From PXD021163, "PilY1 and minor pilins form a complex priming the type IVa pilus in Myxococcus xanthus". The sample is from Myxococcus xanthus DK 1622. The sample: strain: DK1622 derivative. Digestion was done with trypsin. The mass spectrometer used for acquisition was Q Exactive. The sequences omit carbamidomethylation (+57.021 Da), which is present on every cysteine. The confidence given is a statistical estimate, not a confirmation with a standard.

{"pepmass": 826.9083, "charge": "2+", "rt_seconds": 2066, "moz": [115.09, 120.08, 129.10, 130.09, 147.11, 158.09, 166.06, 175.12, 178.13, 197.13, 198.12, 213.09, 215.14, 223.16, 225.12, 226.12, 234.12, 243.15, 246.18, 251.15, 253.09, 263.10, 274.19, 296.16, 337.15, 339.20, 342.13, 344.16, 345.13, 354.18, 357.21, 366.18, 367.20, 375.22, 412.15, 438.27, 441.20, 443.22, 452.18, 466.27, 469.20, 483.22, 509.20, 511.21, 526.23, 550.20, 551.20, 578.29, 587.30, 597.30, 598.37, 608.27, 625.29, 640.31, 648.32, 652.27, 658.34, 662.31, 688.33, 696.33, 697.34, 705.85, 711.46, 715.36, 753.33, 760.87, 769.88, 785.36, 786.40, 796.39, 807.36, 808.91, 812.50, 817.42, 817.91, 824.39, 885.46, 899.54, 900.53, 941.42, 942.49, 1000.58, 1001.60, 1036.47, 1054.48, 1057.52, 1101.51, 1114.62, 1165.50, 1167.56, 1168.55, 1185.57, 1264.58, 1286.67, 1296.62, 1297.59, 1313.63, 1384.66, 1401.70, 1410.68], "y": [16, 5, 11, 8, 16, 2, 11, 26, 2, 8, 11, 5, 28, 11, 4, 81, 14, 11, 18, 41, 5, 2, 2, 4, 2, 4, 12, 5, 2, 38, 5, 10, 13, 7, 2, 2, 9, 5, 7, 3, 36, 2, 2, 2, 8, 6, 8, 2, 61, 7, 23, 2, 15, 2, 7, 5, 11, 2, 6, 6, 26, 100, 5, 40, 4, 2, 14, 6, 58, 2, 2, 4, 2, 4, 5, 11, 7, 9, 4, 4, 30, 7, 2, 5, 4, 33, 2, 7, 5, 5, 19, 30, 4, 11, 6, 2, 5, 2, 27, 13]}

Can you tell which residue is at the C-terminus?
Lysine, K.

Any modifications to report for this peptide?
No, nothing to report.

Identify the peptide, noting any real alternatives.
ELPQQDGVAGAPDEVK [confident]

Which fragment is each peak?
129.10 = y1-H2O | 130.09 = y1-NH3 | 147.11 = y1 | 198.12 = internal-PQ-CO | 213.09 = internal-PD | 215.14 = a2 | 225.12 = b2-H2O | 226.12 = internal-PQ | 246.18 = y2 | 339.20 = internal-LPQ | 342.13 = internal-PDE | 354.18 = internal-PQQ | 357.21 = y3-H2O | 375.22 = y3 | 441.20 = internal-PDEV | 469.20 = internal-PQQD | 526.23 = internal-PQQDG | 578.29 = b5-H2O | 587.30 = y5 | 625.29 = internal-PQQDGV | 648.32 = y13-H2O++ | 658.34 = y6 | 697.34 = y14-NH3++ | 705.85 = y14++ | 715.36 = y7 | 786.40 = y8 | 817.91 = precursor-H2O++ | 885.46 = y9 | 942.49 = y10 | 1057.52 = y11 | 1167.56 = y12-H2O | 1168.55 = y12-NH3 | 1185.57 = y12 | 1296.62 = y13-NH3 | 1313.63 = y13 | 1410.68 = y14

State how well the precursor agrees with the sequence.
A theoretical m/z of 826.9099 puts the error at -2.0 ppm.

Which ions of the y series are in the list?
y1, y2, y3, y5, y6, y7, y8, y9, y10, y11, y12, y13 and y14.

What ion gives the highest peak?
m/z 705.85 = y14++; the last 14 residues (PQQDGVAGAPDEVK), charge 2+.

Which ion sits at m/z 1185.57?
m/z 1185.57 corresponds to y12, i.e. the last 12 residues (QDGVAGAPDEVK), charge 1+.